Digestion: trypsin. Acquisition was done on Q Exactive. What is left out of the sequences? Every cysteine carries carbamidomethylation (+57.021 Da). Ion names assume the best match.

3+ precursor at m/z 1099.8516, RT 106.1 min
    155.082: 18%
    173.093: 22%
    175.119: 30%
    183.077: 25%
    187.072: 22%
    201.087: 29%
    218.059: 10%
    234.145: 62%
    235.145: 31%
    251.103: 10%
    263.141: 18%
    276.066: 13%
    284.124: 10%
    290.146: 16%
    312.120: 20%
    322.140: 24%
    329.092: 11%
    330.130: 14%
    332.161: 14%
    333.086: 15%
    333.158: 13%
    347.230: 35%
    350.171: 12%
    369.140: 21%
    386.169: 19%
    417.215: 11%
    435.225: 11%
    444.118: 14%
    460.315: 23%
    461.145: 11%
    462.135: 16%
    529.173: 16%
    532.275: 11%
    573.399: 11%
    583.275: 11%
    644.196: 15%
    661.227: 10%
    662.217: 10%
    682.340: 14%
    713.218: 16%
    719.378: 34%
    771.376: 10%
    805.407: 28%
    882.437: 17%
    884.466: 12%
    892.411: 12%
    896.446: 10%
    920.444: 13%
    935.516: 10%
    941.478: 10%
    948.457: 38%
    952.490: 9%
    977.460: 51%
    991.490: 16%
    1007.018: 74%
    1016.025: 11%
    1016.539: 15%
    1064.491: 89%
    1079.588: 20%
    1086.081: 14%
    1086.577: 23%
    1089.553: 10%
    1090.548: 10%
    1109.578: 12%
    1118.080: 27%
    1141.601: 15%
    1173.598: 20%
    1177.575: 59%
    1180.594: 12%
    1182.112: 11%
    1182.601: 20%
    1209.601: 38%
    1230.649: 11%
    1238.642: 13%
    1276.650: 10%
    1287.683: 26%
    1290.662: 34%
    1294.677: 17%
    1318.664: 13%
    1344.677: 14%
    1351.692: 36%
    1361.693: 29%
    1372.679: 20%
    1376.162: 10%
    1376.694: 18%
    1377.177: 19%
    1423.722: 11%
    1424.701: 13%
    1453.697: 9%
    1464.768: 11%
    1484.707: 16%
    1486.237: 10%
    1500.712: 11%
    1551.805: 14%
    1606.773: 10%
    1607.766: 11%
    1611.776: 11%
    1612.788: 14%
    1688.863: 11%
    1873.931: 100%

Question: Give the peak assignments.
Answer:
mz,ion
1007.018,y21-18^2
234.145,y2
1351.692,y15
347.230,y3
201.087,b2
1118.080,y23^2
183.077,b2-18
460.315,y4
1086.577,y23-64^2+i
173.093,a2
369.140,b4-18
312.120,b3-18
1079.588,y11
1173.598,y24-17^2
1294.677,y14
529.173,b5-18
1484.707,y29^2
333.086,int. GCD
644.196,b6-18
330.130,b3
1551.805,y17
1086.081,y23-64^2
1238.642,y25^2
333.158,int. QGF
1318.664,y26^2
1109.578,y23-17^2
1688.863,y18
573.399,y5
1464.768,y16
1182.112,y24^2
1016.025,y21^2
1276.650,y14-18
1376.162,y27^2
662.217,b6
935.516,y9
1089.553,y22^2

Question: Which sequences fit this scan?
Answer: EAEGCDCLQGFQITHSLGGGTGSGM[Oxidation]GTLLISK, probability 0.99

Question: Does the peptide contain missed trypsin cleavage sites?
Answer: None present.

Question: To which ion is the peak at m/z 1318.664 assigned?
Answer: That peak, m/z 1318.664, is y26^2: the last 26 residues (CLQGFQITHSLGGGTGSGMGTLLISK), charge 2+.

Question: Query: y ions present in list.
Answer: y2, y3, y4, y5, y9, y11, y14, y15, y16, y17, y18, y21, y22, y23, y24, y25, y26, y27 and y29.